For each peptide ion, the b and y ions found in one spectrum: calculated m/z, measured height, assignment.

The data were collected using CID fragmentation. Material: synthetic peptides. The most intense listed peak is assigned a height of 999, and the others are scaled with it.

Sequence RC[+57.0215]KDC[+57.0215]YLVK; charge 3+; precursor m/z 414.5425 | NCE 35
m/z=147.113 | abundance=370 | annotation=y1
m/z=159.073 | abundance=64 | annotation=b2++
m/z=246.181 | abundance=129 | annotation=y2
m/z=280.634 | abundance=467 | annotation=b4++
m/z=317.139 | abundance=145 | annotation=b2
m/z=341.683 | abundance=64 | annotation=y5++
m/z=359.265 | abundance=113 | annotation=y3
m/z=360.649 | abundance=177 | annotation=b5++
m/z=399.197 | abundance=161 | annotation=y6++
m/z=442.181 | abundance=226 | annotation=b6++
m/z=445.234 | abundance=306 | annotation=b3
m/z=463.244 | abundance=64 | annotation=y7++
m/z=498.723 | abundance=660 | annotation=b7++
m/z=522.329 | abundance=258 | annotation=y4
m/z=543.260 | abundance=97 | annotation=y8++
m/z=548.257 | abundance=999 | annotation=b8++
m/z=560.261 | abundance=226 | annotation=b4
m/z=682.359 | abundance=177 | annotation=y5
m/z=720.292 | abundance=32 | annotation=b5
m/z=797.386 | abundance=48 | annotation=y6
m/z=883.355 | abundance=48 | annotation=b6
m/z=996.439 | abundance=32 | annotation=b7

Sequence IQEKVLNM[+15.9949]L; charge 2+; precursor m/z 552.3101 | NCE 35
m/z=242.150 | abundance=430 | annotation=b2
m/z=279.137 | abundance=140 | annotation=y2
m/z=371.193 | abundance=170 | annotation=b3
m/z=393.180 | abundance=629 | annotation=y3
m/z=413.245 | abundance=20 | annotation=b7++
m/z=431.739 | abundance=40 | annotation=y7++
m/z=486.763 | abundance=889 | annotation=b8++
m/z=495.768 | abundance=519 | annotation=y8++
m/z=499.287 | abundance=120 | annotation=b4
m/z=506.264 | abundance=190 | annotation=y4
m/z=598.356 | abundance=210 | annotation=b5
m/z=605.333 | abundance=110 | annotation=y5
m/z=711.440 | abundance=689 | annotation=b6
m/z=733.428 | abundance=140 | annotation=y6
m/z=825.483 | abundance=210 | annotation=b7
m/z=862.470 | abundance=999 | annotation=y7
m/z=972.518 | abundance=90 | annotation=b8
m/z=990.529 | abundance=50 | annotation=y8

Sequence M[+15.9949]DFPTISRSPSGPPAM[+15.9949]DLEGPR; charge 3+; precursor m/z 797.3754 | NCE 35
m/z=263.070 | abundance=40 | annotation=b2
m/z=272.172 | abundance=10 | annotation=y2
m/z=329.193 | abundance=30 | annotation=y3
m/z=410.138 | abundance=210 | annotation=b3
m/z=549.766 | abundance=90 | annotation=y10++
m/z=571.320 | abundance=20 | annotation=y5
m/z=578.277 | abundance=50 | annotation=y11++
m/z=608.238 | abundance=10 | annotation=b5
m/z=646.801 | abundance=20 | annotation=b12++
m/z=670.319 | abundance=60 | annotation=y13++
m/z=686.347 | abundance=30 | annotation=y6
m/z=695.327 | abundance=20 | annotation=b13++
m/z=713.835 | abundance=60 | annotation=y14++
m/z=721.323 | abundance=50 | annotation=b6
m/z=743.853 | abundance=30 | annotation=b14++
m/z=779.372 | abundance=120 | annotation=b15++
m/z=833.382 | abundance=10 | annotation=y7
m/z=835.402 | abundance=160 | annotation=y16++
m/z=891.944 | abundance=30 | annotation=y17++
m/z=910.403 | abundance=10 | annotation=b17++
m/z=942.468 | abundance=50 | annotation=y18++
m/z=964.456 | abundance=20 | annotation=b8
m/z=990.994 | abundance=999 | annotation=y19++
m/z=1001.472 | abundance=30 | annotation=y9
m/z=1031.466 | abundance=20 | annotation=b19++
m/z=1051.488 | abundance=30 | annotation=b9
m/z=1064.528 | abundance=20 | annotation=y20++
m/z=1098.525 | abundance=30 | annotation=y10
m/z=1148.541 | abundance=10 | annotation=b10
m/z=1235.573 | abundance=20 | annotation=b11
m/z=1292.594 | abundance=30 | annotation=b12

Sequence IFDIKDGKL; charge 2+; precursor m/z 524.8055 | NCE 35
m/z=260.197 | abundance=10 | annotation=y2
m/z=261.160 | abundance=350 | annotation=b2
m/z=317.218 | abundance=310 | annotation=y3
m/z=337.216 | abundance=40 | annotation=y6++
m/z=376.187 | abundance=320 | annotation=b3
m/z=394.729 | abundance=210 | annotation=y7++
m/z=432.245 | abundance=90 | annotation=y4
m/z=459.258 | abundance=250 | annotation=b8++
m/z=468.263 | abundance=729 | annotation=y8++
m/z=489.271 | abundance=120 | annotation=b4
m/z=560.340 | abundance=230 | annotation=y5
m/z=617.366 | abundance=20 | annotation=b5
m/z=673.424 | abundance=270 | annotation=y6
m/z=732.393 | abundance=420 | annotation=b6
m/z=788.451 | abundance=999 | annotation=y7
m/z=789.414 | abundance=330 | annotation=b7
m/z=917.509 | abundance=50 | annotation=b8
m/z=935.520 | abundance=170 | annotation=y8

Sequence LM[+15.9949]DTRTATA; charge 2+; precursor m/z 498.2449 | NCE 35
m/z=191.103 | abundance=160 | annotation=y2
m/z=261.127 | abundance=220 | annotation=b2
m/z=262.140 | abundance=30 | annotation=y3
m/z=363.187 | abundance=20 | annotation=y4
m/z=367.679 | abundance=40 | annotation=b6++
m/z=376.154 | abundance=100 | annotation=b3
m/z=403.197 | abundance=180 | annotation=b7++
m/z=441.703 | abundance=120 | annotation=y8++
m/z=453.721 | abundance=859 | annotation=b8++
m/z=477.201 | abundance=160 | annotation=b4
m/z=519.289 | abundance=80 | annotation=y5
m/z=620.336 | abundance=140 | annotation=y6
m/z=633.302 | abundance=120 | annotation=b5
m/z=734.350 | abundance=70 | annotation=b6
m/z=735.363 | abundance=999 | annotation=y7
m/z=805.387 | abundance=559 | annotation=b7
m/z=882.399 | abundance=60 | annotation=y8
m/z=906.435 | abundance=40 | annotation=b8

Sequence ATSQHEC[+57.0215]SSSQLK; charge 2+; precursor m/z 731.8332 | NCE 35
m/z=260.197 | abundance=150 | annotation=y2
m/z=388.255 | abundance=50 | annotation=y3
m/z=525.242 | abundance=250 | annotation=b5
m/z=538.245 | abundance=500 | annotation=y9++
m/z=562.320 | abundance=250 | annotation=y5
m/z=602.275 | abundance=400 | annotation=y10++
m/z=645.791 | abundance=999 | annotation=y11++
m/z=649.352 | abundance=300 | annotation=y6
m/z=654.284 | abundance=699 | annotation=b6
m/z=658.780 | abundance=150 | annotation=b12++
m/z=696.315 | abundance=500 | annotation=y12++
m/z=809.382 | abundance=799 | annotation=y7
m/z=814.315 | abundance=200 | annotation=b7
m/z=901.347 | abundance=150 | annotation=b8
m/z=938.425 | abundance=799 | annotation=y8
m/z=988.379 | abundance=200 | annotation=b9
m/z=1075.484 | abundance=799 | annotation=y9
m/z=1203.542 | abundance=250 | annotation=y10
m/z=1290.574 | abundance=50 | annotation=y11
m/z=1316.554 | abundance=200 | annotation=b12

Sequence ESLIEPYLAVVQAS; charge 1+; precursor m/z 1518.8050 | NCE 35
m/z=503.282 | abundance=30 | annotation=y5
m/z=572.293 | abundance=30 | annotation=b5
m/z=574.320 | abundance=30 | annotation=y6
m/z=687.404 | abundance=20 | annotation=y7
m/z=832.409 | abundance=40 | annotation=b7
m/z=945.493 | abundance=80 | annotation=b8
m/z=947.520 | abundance=190 | annotation=y9
m/z=1016.530 | abundance=210 | annotation=b9
m/z=1076.562 | abundance=150 | annotation=y10
m/z=1115.598 | abundance=659 | annotation=b10
m/z=1189.646 | abundance=20 | annotation=y11
m/z=1214.667 | abundance=440 | annotation=b11
m/z=1342.725 | abundance=390 | annotation=b12
m/z=1413.762 | abundance=999 | annotation=b13

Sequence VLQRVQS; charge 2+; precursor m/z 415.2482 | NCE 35
m/z=213.160 | abundance=390 | annotation=b2
m/z=234.108 | abundance=60 | annotation=y2
m/z=245.143 | abundance=10 | annotation=y4++
m/z=298.698 | abundance=20 | annotation=b5++
m/z=309.172 | abundance=70 | annotation=y5++
m/z=333.177 | abundance=30 | annotation=y3
m/z=341.218 | abundance=70 | annotation=b3
m/z=362.727 | abundance=999 | annotation=b6++
m/z=365.714 | abundance=250 | annotation=y6++
m/z=489.278 | abundance=150 | annotation=y4
m/z=497.319 | abundance=70 | annotation=b4
m/z=596.388 | abundance=160 | annotation=b5
m/z=617.337 | abundance=879 | annotation=y5
m/z=724.446 | abundance=80 | annotation=b6
m/z=730.421 | abundance=40 | annotation=y6

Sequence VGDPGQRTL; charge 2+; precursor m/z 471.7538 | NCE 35
m/z=157.097 | abundance=40 | annotation=b2
m/z=233.150 | abundance=20 | annotation=y2
m/z=272.124 | abundance=390 | annotation=b3
m/z=336.195 | abundance=999 | annotation=y6++
m/z=369.177 | abundance=20 | annotation=b4
m/z=389.251 | abundance=80 | annotation=y3
m/z=393.709 | abundance=380 | annotation=y7++
m/z=406.206 | abundance=260 | annotation=b8++
m/z=422.220 | abundance=60 | annotation=y8++
m/z=426.198 | abundance=20 | annotation=b5
m/z=517.309 | abundance=40 | annotation=y4
m/z=554.257 | abundance=50 | annotation=b6
m/z=574.331 | abundance=90 | annotation=y5
m/z=671.383 | abundance=759 | annotation=y6
m/z=710.358 | abundance=30 | annotation=b7
m/z=786.410 | abundance=80 | annotation=y7
m/z=811.406 | abundance=10 | annotation=b8
m/z=843.432 | abundance=70 | annotation=y8

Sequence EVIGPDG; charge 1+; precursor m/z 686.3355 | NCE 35
m/z=288.119 | abundance=340 | annotation=y3
m/z=342.202 | abundance=30 | annotation=b3
m/z=345.140 | abundance=509 | annotation=y4
m/z=399.224 | abundance=40 | annotation=b4
m/z=458.225 | abundance=999 | annotation=y5
m/z=496.277 | abundance=10 | annotation=b5
m/z=611.304 | abundance=100 | annotation=b6

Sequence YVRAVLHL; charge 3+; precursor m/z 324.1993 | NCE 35
m/z=132.102 | abundance=40 | annotation=y1
m/z=210.124 | abundance=20 | annotation=b3++
m/z=241.160 | abundance=10 | annotation=y4++
m/z=245.642 | abundance=300 | annotation=b4++
m/z=263.139 | abundance=80 | annotation=b2
m/z=269.161 | abundance=20 | annotation=y2
m/z=295.176 | abundance=50 | annotation=b5++
m/z=354.729 | abundance=959 | annotation=y6++
m/z=382.245 | abundance=190 | annotation=y3
m/z=404.264 | abundance=999 | annotation=y7++
m/z=419.240 | abundance=30 | annotation=b3
m/z=420.248 | abundance=270 | annotation=b7++
m/z=481.313 | abundance=10 | annotation=y4

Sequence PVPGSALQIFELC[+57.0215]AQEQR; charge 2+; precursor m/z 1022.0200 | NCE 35
m/z=432.220 | abundance=10 | annotation=y3
m/z=560.279 | abundance=30 | annotation=y4
m/z=622.356 | abundance=10 | annotation=b7
m/z=631.316 | abundance=40 | annotation=y5
m/z=750.414 | abundance=20 | annotation=b8
m/z=791.346 | abundance=150 | annotation=y6
m/z=846.922 | abundance=30 | annotation=y14++
m/z=863.499 | abundance=50 | annotation=b9
m/z=904.431 | abundance=60 | annotation=y7
m/z=923.959 | abundance=999 | annotation=y16++
m/z=973.494 | abundance=20 | annotation=y17++
m/z=1010.567 | abundance=20 | annotation=b10
m/z=1033.473 | abundance=60 | annotation=y8
m/z=1139.609 | abundance=40 | annotation=b11
m/z=1180.542 | abundance=140 | annotation=y9
m/z=1252.694 | abundance=30 | annotation=b12
m/z=1293.626 | abundance=70 | annotation=y10
m/z=1412.724 | abundance=20 | annotation=b13
m/z=1421.684 | abundance=60 | annotation=y11
m/z=1534.768 | abundance=20 | annotation=y12
m/z=1611.820 | abundance=10 | annotation=b15
m/z=1846.912 | abundance=10 | annotation=y16

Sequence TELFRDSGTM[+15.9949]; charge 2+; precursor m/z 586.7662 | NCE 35
m/z=231.098 | abundance=726 | annotation=b2
m/z=267.101 | abundance=182 | annotation=y2
m/z=324.122 | abundance=136 | annotation=y3
m/z=344.182 | abundance=363 | annotation=b3
m/z=381.693 | abundance=91 | annotation=b6++
m/z=411.154 | abundance=91 | annotation=y4
m/z=415.179 | abundance=45 | annotation=y7++
m/z=453.719 | abundance=91 | annotation=b8++
m/z=471.721 | abundance=681 | annotation=y8++
m/z=491.250 | abundance=136 | annotation=b4
m/z=504.243 | abundance=91 | annotation=b9++
m/z=526.181 | abundance=227 | annotation=y5
m/z=536.242 | abundance=45 | annotation=y9++
m/z=647.351 | abundance=182 | annotation=b5
m/z=682.282 | abundance=409 | annotation=y6
m/z=762.378 | abundance=182 | annotation=b6
m/z=829.351 | abundance=590 | annotation=y7
m/z=849.410 | abundance=363 | annotation=b7
m/z=906.432 | abundance=227 | annotation=b8
m/z=942.435 | abundance=999 | annotation=y8
m/z=1007.479 | abundance=681 | annotation=b9